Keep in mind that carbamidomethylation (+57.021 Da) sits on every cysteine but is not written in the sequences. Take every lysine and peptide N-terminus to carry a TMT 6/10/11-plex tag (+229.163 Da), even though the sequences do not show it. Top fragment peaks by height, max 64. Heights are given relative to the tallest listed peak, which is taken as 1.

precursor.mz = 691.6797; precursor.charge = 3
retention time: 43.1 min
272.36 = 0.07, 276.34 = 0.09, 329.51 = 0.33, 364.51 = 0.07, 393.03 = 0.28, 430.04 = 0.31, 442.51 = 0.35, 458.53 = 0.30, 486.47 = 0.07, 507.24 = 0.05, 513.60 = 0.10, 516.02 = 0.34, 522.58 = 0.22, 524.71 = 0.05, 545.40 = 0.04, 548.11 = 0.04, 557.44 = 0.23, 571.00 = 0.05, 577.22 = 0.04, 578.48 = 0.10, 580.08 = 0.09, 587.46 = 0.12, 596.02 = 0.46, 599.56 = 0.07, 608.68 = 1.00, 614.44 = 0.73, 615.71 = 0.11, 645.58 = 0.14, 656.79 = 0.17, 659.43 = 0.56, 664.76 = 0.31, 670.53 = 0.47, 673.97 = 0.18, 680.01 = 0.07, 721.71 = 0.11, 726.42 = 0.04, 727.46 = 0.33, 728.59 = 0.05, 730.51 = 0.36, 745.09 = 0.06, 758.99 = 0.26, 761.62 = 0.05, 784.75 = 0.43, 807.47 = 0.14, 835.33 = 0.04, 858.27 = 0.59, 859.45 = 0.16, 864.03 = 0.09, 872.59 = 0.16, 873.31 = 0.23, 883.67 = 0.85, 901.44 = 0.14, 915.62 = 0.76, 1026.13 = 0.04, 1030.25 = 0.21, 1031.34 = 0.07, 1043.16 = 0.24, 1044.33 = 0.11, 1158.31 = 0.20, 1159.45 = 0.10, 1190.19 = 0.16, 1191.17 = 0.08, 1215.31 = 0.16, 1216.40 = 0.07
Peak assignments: 272.36 is y2 | 329.51 is y3 | 557.44 is y5 | 761.62 is y7 | 430.04 is y8^2 | 915.62 is y9 | 458.53 is y9^2 | 522.58 is y10^2 | 596.02 is y11^2 | 645.58 is y12^2 | 673.97 is y13^2 | 486.47 is b4 | 727.46 is b6 | 784.75 is b7 | 393.03 is b7^2 | 883.67 is b8 | 516.02 is b9^2 | 580.08 is b10^2 | 608.68 is b11^2 | 656.79 is b12^2 | 758.99 is b14^2 | 807.47 is b15^2 | 873.31 is b16^2 | 901.44 is b17^2 | 571.00 is b10-H2O^2 | 599.56 is b11-H2O^2 | 864.03 is b16-H2O^2 | 442.51 is b8^2 or y4-H2O | 614.44 is y6 or b5 | 730.51 is y14^2 or b13^2 | 858.27 is y8 or y17^2 | 728.59 is b6+i
Possible identities:
* AGGAQLGVM[+15.9949]QGPM[+15.9949]GPMGPR	almost certain, 98%
Modified residues: oxidation on M9 and oxidation on M13 | Formula: C83[13C]4H146N25[15N]O26S3 | Theoretical neutral mass: 2072.0168 Da | Precursor error: +0.2 ppm | Matched intensity: 70% | Bond coverage: 12 of 18 | Precursor neutral mass: 2072.017 Da | Order not shown by the fragments: A1-A4, Q5-L6, M13-G14, P18-R19

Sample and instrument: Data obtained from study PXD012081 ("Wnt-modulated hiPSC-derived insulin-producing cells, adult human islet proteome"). Material from Homo sapiens was analysed. Sample details: run type: fraction series; material: hiPSC-derived pancreatic endocrine cells and adult pancreatic islets (mixed in TMT pool); extract: basic pH reversed-phase peptide fraction. The digesting enzyme was trypsin. Note that the data were acquired on Orbitrap Fusion with CID fragmentation. Fragment m/z values are accurate only to about 0.5.